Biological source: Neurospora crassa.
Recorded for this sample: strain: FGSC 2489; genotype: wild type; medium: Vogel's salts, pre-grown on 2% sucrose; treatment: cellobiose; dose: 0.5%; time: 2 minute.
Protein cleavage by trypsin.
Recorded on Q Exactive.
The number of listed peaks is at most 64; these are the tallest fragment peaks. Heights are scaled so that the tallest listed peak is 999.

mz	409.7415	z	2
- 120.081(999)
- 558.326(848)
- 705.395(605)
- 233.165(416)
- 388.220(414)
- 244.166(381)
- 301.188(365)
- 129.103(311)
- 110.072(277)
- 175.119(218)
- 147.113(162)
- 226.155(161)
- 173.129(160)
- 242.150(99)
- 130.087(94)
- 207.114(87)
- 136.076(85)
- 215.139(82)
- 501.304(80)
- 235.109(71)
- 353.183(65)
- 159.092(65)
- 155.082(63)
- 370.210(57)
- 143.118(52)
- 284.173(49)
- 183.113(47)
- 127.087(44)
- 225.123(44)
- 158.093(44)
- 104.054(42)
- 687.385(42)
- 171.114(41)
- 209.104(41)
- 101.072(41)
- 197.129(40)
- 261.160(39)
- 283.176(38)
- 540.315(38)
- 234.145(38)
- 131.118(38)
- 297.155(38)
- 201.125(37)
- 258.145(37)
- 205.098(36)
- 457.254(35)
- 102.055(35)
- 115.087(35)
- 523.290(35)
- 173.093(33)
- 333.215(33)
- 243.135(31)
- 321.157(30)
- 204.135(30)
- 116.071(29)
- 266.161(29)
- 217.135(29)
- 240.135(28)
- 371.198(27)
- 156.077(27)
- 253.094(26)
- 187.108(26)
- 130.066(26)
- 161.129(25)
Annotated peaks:
mz,ion
147.113,y1 +K
244.166,y2 +P
301.188,y3 +G
388.220,y4 +S
501.304,y5 +L
558.326,y6 +G
705.395,y7 +F
261.160,b2 +IF
129.103,y1-H2O
130.087,y1-NH3
226.155,y2-H2O
283.176,y3-H2O
370.210,y4-H2O
242.150,y5-H2O^2
540.315,y6-H2O
687.385,y7-H2O
233.165,a2
127.087,int. GP-CO
143.118,int. GL-CO
155.082,int. GP
171.114,int. GL
173.129,int. LS-CO
183.113,int. LS-H2O
201.125,int. LS
205.098,int. FG
240.135,int. GLS-H2O
258.145,int. GLS
120.081,immonium F
Best candidate: IFGLSGPK (very strong)
Modifications: none; Elemental formula: C39H63N9O10; Precursor error: -1.6 ppm; Explained intensity: 75%; Cleavages seen: 7 of 7; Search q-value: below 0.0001; Neutral mass: 817.468 Da; Order not fixed by the main ion series: none